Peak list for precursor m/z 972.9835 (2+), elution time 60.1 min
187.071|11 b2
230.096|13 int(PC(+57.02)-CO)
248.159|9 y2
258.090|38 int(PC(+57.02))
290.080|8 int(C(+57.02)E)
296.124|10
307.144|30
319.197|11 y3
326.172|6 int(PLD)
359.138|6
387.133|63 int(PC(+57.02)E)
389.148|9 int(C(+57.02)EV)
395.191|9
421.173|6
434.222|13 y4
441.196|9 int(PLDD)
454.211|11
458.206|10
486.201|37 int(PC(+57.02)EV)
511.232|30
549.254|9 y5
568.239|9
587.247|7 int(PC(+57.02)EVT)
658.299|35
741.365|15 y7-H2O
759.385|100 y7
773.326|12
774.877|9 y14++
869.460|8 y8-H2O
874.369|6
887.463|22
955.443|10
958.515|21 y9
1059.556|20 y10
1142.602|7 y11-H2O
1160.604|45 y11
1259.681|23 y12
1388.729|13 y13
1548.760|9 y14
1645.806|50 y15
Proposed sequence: GEIPC(+57.02)EVTTAKPLDDATK
Reliability: secure, 99%
Molecular formula: C82H137N21O31S | Calculated monoisotopic mass: 1943.9510 Da | Error: +0.7 ppm | Bonds covered: 13 of 17 | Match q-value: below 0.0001 | Neutral mass: 1943.952 Da

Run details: Experimental condition: organism: Cuerna striata; material: spermatostyles (pooled from several males); extract: SDS-PAGE gel slice, in-gel tryptic digest; fraction: gel slice 2. Proteolytic enzyme: trypsin. Mass spectrometer: Orbitrap Fusion Lumos.